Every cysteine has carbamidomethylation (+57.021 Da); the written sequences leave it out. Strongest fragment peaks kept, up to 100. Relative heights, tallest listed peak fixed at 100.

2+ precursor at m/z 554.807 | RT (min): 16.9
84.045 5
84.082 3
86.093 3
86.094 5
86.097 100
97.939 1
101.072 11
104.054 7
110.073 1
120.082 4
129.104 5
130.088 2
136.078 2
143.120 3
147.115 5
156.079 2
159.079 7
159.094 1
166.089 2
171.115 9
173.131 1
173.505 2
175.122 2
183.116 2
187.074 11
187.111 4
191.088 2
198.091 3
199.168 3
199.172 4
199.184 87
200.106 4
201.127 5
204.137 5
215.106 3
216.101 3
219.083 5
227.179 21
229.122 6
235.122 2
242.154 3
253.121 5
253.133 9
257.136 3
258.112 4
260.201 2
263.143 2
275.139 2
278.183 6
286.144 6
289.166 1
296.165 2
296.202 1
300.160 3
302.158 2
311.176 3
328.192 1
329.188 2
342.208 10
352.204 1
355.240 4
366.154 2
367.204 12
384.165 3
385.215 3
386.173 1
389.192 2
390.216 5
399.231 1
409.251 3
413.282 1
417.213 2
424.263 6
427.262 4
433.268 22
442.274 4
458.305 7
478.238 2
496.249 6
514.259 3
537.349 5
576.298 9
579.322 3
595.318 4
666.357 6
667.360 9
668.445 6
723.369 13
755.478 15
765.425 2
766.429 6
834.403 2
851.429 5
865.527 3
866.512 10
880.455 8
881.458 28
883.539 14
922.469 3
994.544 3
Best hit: none found
Precursor neutral mass: 1107.599 Da

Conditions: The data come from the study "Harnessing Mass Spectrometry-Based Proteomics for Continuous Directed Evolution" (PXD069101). Species: Saccharomyces cerevisiae. Experimental condition: method: nano C18 LC, Orbitrap Fusion DDA, label-free. The protein sample was treated with trypsin for digestion. The experiment used HCD for fragmentation.